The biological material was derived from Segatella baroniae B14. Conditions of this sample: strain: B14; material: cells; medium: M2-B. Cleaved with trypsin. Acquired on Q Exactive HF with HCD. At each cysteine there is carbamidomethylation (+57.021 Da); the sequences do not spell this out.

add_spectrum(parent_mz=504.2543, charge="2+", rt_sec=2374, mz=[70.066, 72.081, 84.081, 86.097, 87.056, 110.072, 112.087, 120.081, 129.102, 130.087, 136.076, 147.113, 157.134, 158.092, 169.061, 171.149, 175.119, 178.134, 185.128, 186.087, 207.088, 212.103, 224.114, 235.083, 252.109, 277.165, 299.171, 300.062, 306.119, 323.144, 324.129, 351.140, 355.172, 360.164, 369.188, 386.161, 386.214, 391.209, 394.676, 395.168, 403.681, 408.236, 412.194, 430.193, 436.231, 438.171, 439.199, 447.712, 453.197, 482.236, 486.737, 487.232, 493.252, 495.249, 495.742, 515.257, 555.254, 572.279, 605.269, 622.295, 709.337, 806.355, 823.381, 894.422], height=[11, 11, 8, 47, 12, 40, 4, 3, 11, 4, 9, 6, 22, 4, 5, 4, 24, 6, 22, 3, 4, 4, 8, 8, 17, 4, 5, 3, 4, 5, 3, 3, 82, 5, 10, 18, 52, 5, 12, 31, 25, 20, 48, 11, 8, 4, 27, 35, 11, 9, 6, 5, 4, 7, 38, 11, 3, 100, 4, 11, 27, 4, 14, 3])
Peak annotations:
y1 +R: 175.119
y3 +PN: 386.214
y4 +E: 515.257
y5 +G: 572.279
y6 +H: 709.337
y6^2+: 355.172
y7 +N: 823.381
y7^2+: 412.194
y8 +A: 894.422
y8^2+: 447.712
b2 +LA: 185.128
b3 +N: 299.171
b4 +H: 436.231
b5 +G: 493.252
b6 +E: 622.295
y1-NH3: 158.092
y3-NH3: 369.188
y5-NH3: 555.254
y7-NH3: 806.355
y7-NH3^2+: 403.681
y8-NH3^2+: 439.199
b6-NH3: 605.269
a2: 157.134
a4: 408.236
parent-H2O^2+: 495.249
parent-NH3^2+: 495.742
internal AN: 186.087
internal PN: 212.103
internal NH-CO: 224.114
internal NH: 252.109
internal HGE-H2O: 306.119
internal ANH: 323.144
internal HGE: 324.129
internal NHGE: 438.171
P immonium: 70.066
L/I immonium: 86.097
N immonium: 87.056
H immonium: 110.072
R-NH3 immonium: 112.087
Proposed sequence: LANHGEPNR
P(correct): 0.99
Modified residues: none | Elemental formula: C41H66N16O14 | Mass error: -0.4 ppm | Protein match: Uncharacterized protein (PBR_2029, D8DWJ5) | Residues: 64-72 | Neutral mass: 1006.494 Da | Termini: one end was not made by the enzyme | Residues the ladder does not order: P7-N8